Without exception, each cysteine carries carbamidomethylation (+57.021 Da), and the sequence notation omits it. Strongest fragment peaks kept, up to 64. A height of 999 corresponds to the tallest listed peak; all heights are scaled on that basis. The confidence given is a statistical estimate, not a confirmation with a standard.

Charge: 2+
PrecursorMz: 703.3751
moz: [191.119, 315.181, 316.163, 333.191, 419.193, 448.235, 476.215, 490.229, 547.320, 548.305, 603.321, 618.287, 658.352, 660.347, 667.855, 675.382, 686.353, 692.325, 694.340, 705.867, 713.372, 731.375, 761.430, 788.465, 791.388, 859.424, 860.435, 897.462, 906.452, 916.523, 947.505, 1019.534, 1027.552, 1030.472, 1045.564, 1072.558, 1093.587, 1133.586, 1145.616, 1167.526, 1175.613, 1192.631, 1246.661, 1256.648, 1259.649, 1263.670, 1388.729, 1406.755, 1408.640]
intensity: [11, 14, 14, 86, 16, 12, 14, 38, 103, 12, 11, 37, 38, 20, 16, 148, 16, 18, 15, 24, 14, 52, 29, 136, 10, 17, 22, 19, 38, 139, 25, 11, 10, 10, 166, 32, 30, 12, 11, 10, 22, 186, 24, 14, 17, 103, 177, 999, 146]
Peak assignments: y2 (333.19), y3 (547.32), y4 (675.38), y5 (788.47), y6 (916.52), y7 (1045.56), y8 (1192.63), y9 (1263.67), y10++ (667.86), b5 (490.23), b6 (618.29), b7 (731.38), b8 (859.42), b10 (1259.65), y2-H2O (315.18), y2-NH3 (316.16), y4-NH3 (658.35), y7-H2O (1027.55), y8-NH3 (1175.61), int(AAFE) (419.19), int(AFEQ) (476.22)
Shortlist:
* AAAFEQLQK[+86.0368]WK [90%]
Modifications: hydroxyisobutyrylation on K9
Formula: C66H100N16O18
Share of listed intensity explained: 44%
Cleavages seen: 10 of 10

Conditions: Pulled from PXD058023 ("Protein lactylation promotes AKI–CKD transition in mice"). Species: Mus musculus. Sample conditions: material: kidney. The proteins had been digested by trypsin. Which instrument? timsTOF Pro. Where isotope peaks gave a fragment's charge, it was converted to its singly charged m/z.